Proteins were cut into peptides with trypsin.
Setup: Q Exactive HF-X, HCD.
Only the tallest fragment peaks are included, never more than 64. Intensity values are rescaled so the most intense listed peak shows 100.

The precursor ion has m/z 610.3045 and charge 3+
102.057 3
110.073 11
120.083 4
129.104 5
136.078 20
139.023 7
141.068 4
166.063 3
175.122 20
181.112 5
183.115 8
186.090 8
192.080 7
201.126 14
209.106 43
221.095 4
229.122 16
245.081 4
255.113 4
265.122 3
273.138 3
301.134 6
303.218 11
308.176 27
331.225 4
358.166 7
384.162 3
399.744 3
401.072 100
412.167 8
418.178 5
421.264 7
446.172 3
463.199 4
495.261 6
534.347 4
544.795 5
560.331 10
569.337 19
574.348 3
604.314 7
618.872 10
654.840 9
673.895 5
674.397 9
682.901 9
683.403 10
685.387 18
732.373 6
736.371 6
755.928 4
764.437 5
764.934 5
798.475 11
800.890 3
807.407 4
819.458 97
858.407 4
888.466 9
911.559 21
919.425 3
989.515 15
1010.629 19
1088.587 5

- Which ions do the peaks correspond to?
  y1	175.122
y2	303.218
y5	604.314
y6	732.373
y8	888.466
y9	989.515
y9^2	495.261
y10	1088.587
y10^2	544.795
y12^2	654.840
y13^2	736.371
y14^2	800.890
y15^2	858.407
b2	229.122
b3	358.166
a2	201.126
internal YGY	384.162
Imm-E	102.057
Imm-Y	136.078

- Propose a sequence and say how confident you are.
  LDEYGYVTGVQGEDKR (confidence 0.99)
Apparently also in the isolation window: AHVILPYHIR (2+, m/z 609.87): b2 209.106, b3 308.176, b4 421.264, b5 534.347, y5 685.387, y6 798.475, y7 911.559, y8 1010.629